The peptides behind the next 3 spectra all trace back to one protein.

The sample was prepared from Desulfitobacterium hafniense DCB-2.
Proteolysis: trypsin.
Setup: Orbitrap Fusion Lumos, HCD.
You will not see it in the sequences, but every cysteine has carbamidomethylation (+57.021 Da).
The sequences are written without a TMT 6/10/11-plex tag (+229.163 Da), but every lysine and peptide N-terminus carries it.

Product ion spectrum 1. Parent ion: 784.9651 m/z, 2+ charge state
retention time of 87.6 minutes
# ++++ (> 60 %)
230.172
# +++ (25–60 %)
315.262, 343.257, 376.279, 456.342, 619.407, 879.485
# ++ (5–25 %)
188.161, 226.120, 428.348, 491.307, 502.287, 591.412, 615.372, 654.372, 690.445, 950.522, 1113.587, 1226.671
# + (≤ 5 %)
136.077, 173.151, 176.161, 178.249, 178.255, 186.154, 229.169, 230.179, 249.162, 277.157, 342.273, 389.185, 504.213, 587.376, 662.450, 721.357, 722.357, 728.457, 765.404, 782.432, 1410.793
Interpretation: ILYAPQYDK 0.99
Peaks accounted for: 230.172 (intact tag); 456.342 (b_2); 343.257 (b_1); 879.485 (y_5); 376.279 (y_1); 619.407 (b_3); 315.262 (a_1); 690.445 (b_4); 950.522 (y_6); 654.372 (y_3); 591.412 (a_3); 226.120 (int PQ); 491.307 (y_2); 1113.587 (y_7); 428.348 (a_2); 1226.671 (y_8); 782.432 (y_4); 504.213 (int PQYD); 662.450 (a_4); 765.404 (y_4-NH3); 136.077 (imm. Y); 389.185 (int PQY); 277.157 (int LY); 249.162 (int LY-CO)

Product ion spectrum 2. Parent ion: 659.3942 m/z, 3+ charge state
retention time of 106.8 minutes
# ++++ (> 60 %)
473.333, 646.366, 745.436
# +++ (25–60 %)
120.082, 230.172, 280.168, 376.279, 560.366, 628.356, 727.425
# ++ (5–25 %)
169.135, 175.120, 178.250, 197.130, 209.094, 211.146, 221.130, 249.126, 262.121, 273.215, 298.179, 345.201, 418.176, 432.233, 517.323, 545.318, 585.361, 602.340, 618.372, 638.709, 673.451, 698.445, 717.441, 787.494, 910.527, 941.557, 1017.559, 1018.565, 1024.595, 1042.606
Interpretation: DSLTVPVTFNISPK 0.99
Peaks accounted for: 745.436 (b_5); 473.333 (y_2); 646.366 (b_4); 560.366 (y_3); 230.172 (intact tag); 376.279 (y_1); 628.356 (b_4-H2O); 280.168 (int TVP-H2O); 120.082 (imm. F); 727.425 (b_5-H2O); 169.135 (int VP-CO); 545.318 (b_3); 197.130 (int VP); 221.130 (int TF-CO); 717.441 (a_5); 298.179 (int TVP); 941.557 (b_7); 432.233 (b_2); 1024.595 (b_8-H2O); 673.451 (y_4); 787.494 (y_5); 262.121 (int FN); 517.323 (a_3); 249.126 (int TF); 1042.606 (b_8); 345.201 (b_1); 618.372 (a_4)

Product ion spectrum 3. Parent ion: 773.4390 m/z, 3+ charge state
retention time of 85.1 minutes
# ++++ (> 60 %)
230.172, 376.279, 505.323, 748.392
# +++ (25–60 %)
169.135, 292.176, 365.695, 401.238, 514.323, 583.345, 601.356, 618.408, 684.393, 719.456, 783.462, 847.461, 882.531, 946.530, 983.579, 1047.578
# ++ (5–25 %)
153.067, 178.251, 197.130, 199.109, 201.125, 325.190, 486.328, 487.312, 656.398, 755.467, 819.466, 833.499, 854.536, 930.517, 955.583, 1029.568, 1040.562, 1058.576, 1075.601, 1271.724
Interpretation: GNLSM(ox)VVTPVQNNTIEK 0.99
Peaks accounted for: 748.392 (b_5); 505.323 (y_2); 230.172 (intact tag); 376.279 (y_1); 847.461 (b_6); 684.393 (b_5-CH4SO); 601.356 (b_4); 783.462 (b_6-CH4SO); 618.408 (y_3); 169.135 (int PV-CO); 583.345 (b_4-H2O); 514.323 (b_3); 882.531 (b_7-CH4SO); 946.530 (b_7); 719.456 (y_4); 1047.578 (b_8); 401.238 (b_2); 983.579 (b_8-CH4SO); 833.499 (y_5); 1271.724 (y_9); 819.466 (a_6); 197.130 (int PV); 486.328 (a_3); 325.190 (int PVQ); 1058.576 (y_7-NH3); 201.125 (int LS); 1075.601 (y_7); 930.517 (y_6-NH3); 1029.568 (b_8-H2O); 487.312 (y_2-H2O); 199.109 (int TP)

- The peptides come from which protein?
  Uncharacterized protein (Dhaf_1557, B8FP82).

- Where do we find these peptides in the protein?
  DSLTVPVTFNISPK (80-93), GNLSMVVTPVQNNTIEK (189-205), ILYAPQYDK (293-301).

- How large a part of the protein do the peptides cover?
  Coverage 13% (40/303 residues).